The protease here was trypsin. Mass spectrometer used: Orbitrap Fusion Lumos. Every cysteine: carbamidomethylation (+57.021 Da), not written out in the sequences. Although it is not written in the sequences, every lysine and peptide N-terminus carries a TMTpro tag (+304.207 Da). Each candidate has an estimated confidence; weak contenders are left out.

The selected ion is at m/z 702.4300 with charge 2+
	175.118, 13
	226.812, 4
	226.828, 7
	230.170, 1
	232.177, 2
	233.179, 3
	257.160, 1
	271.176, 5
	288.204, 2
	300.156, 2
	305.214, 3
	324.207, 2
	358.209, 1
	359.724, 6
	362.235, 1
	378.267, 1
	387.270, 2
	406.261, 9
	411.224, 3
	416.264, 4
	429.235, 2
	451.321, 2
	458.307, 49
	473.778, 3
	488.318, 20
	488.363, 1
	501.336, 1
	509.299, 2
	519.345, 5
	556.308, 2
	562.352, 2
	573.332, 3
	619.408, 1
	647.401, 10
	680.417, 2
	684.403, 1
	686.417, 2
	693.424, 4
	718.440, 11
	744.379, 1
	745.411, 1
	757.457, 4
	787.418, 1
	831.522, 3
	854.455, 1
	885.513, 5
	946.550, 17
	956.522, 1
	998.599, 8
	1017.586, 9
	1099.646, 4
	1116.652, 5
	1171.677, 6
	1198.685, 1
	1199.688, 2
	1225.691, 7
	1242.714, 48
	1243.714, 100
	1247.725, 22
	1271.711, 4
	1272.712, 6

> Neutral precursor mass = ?
A neutral mass of 1402.845 Da follows from (m/z − 1.00728) × 2.

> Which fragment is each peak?
175.12: y1, 288.20: y2, 387.27: y3, 458.31: y4, 573.33: y5, 686.42: y6, 757.46: y7, 885.51: y8, 998.60: y9, 406.26: b1, 519.35: b2, 647.40: b3, 718.44: b4, 831.52: b5, 946.55: b6, 1017.59: b7, 1116.65: b8, 271.18: y2-NH3, 556.31: y5-NH3, 501.34: b2-H2O, 378.27: a1, 619.41: a3, 693.42: precursor-H2O^2, 300.16: ALD internal, 305.21: cleaved tag

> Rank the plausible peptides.
TLQALDAVIR
Confidence: 0.99
Runners-up: n/a

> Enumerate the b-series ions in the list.
b1, b2, b3, b4, b5, b6, b7 and b8.

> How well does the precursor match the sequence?
Referenced to the computed m/z of 702.4307, the error is -1.0 ppm.

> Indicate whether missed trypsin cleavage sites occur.
No.

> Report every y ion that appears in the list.
y1, y2, y3, y4, y5, y6, y7, y8 and y9.